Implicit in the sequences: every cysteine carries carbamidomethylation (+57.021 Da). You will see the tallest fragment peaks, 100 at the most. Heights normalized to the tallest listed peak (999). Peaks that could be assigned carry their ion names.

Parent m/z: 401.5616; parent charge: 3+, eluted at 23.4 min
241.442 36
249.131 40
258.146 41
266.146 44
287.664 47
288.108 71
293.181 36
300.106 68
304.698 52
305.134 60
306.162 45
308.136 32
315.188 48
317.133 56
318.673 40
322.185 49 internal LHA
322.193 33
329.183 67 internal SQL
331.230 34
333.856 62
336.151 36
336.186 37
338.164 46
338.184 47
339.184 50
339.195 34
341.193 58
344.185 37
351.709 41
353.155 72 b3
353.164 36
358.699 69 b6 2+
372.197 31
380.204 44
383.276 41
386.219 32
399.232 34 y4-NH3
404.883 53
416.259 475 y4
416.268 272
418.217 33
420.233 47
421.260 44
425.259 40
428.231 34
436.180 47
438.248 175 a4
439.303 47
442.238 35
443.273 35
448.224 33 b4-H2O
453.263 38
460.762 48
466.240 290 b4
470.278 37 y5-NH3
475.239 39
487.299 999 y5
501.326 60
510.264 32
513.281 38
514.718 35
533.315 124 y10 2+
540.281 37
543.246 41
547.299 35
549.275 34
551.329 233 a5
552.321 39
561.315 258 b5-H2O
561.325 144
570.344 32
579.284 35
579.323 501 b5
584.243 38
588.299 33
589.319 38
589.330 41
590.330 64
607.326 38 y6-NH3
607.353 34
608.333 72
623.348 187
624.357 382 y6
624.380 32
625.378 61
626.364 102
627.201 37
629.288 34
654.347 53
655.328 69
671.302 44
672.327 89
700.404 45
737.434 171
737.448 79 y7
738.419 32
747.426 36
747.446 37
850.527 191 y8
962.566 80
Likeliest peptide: HSQLLHAGAIR - 99%
Formula: C52H87N19O14 | Explained intensity: 49% | Cleavages seen: 6 of 10 | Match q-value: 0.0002 | Measured neutral mass: 1201.663 Da | Order taken from the database: S2-Q3, G8-R11

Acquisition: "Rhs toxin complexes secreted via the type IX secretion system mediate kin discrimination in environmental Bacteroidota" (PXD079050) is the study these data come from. Derived from Chryseobacterium nematophagum. The sample: material: culture supernatant (secreted proteins); time: overnight culture; extract: TCA precipitation. The proteins underwent trypsin digestion. Data acquired on timsTOF HT.